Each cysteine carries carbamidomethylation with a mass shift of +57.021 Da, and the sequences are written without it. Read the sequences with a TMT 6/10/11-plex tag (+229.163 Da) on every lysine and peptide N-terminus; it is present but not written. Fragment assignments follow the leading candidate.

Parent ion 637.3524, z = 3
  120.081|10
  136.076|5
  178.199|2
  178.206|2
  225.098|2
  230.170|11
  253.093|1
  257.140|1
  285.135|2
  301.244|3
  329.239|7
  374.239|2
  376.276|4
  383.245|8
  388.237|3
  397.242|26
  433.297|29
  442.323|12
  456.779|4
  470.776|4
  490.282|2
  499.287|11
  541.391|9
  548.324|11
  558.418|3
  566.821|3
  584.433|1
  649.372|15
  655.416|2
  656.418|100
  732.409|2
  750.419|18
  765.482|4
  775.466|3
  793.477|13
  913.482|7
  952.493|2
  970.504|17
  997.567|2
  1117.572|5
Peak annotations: 376.276 (y(1)+ +K) | 433.297 (y(2)+ +G) | 548.324 (y(3)+ +D) | 649.372 (y(4)+ +T) | 750.419 (y(5)+ +T) | 913.482 (y(6)+ +Y) | 970.504 (y(7)+ +G) | 1117.572 (y(8)+ +F) | 329.239 (b(1)+ +V) | 442.323 (b(2)+ +L) | 541.391 (b(3)+ +V) | 656.418 (b(4)+ +D) | 793.477 (b(5)+ +H) | 397.242 (b(5)++) | 470.776 (b(6)++ +F) | 997.567 (b(7)+ +G) | 499.287 (b(7)++) | 732.409 (y(5)-H2O+) | 952.493 (y(7)-H2O+) | 775.466 (b(5)-H2O+) | 388.237 (b(5)-H2O++) | 490.282 (b(7)-H2O++) | 301.244 (a(1)+) | 765.482 (a(5)+) | 225.098 (internal DH-CO) | 253.093 (internal DH) | 257.140 (internal HF-CO) | 285.135 (internal HF) | 120.081 (imm(F)) | 136.076 (imm(Y)) | 230.170 (tag ion)
Candidate sequences: {"VLVDHFGYTTDGK": "confident"}
Mods: only the fixed ones; Theoretical neutral mass: 1909.0351 Da; Cleavages seen: 12 of 12; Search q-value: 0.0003; Protein match: Apolipoprotein B-100 (Apob, E9Q414); Residues the ladder does not order: none

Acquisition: This sample is of Mus musculus origin. Experimental condition: run type: fraction series; material: liver; genotype: Hlcs floxed; time: 24 h fasted; tmt mix: eGFP-injected control and iCre-injected Hlcs liver knockout; fraction: 9. The proteins underwent trypsin digestion. MS instrument: Orbitrap Fusion Lumos | fragmentation: HCD.